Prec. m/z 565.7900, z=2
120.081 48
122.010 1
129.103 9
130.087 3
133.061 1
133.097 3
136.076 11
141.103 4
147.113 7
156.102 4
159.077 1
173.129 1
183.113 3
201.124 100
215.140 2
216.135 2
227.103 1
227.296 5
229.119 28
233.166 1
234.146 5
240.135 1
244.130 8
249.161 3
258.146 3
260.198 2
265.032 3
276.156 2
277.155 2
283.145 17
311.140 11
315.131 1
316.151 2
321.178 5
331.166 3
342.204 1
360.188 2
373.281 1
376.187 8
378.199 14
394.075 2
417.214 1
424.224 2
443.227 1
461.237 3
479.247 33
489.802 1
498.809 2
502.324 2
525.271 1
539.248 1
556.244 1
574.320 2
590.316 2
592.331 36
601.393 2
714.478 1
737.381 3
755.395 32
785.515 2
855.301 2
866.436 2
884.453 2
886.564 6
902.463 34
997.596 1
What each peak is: 147.113 = y1 +K | 234.146 = y2 +S | 321.178 = y3 +S | 378.199 = y4 +G | 479.247 = y5 +T | 592.331 = y6 +I | 755.395 = y7 +Y | 902.463 = y8 +F | 229.119 = b2 +DI | 376.187 = b3 +F | 539.248 = b4 +Y | 129.103 = y1-H2O | 130.087 = y1-NH3 | 216.135 = y2-H2O | 360.188 = y4-H2O | 461.237 = y5-H2O | 574.320 = y6-H2O | 737.381 = y7-H2O | 884.453 = y8-H2O | 443.227 = y8-NH3++ | 201.124 = a2 | 159.077 = internal-TG | 215.140 = internal-IT | 249.161 = internal-YI-CO | 277.155 = internal-YI | 283.145 = internal-FY-CO | 311.140 = internal-FY | 424.224 = internal-IFY | 525.271 = internal-FYIT | 120.081 = immonium F | 136.076 = immonium Y
Best match: DIFYITGSSK
Match probability: 99%
Modifications: none; Molecular formula: C52H79N11O17; Calculated monoisotopic mass: 1129.5655 Da; Bonds covered: 8 of 9; Residues whose order the peaks leave open: D1-I2

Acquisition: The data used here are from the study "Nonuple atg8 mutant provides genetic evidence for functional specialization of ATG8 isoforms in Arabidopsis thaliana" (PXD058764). Source organism: Arabidopsis thaliana. Digestion of the proteins employed trypsin. Run on Orbitrap Exploris 480, fragmented with HCD.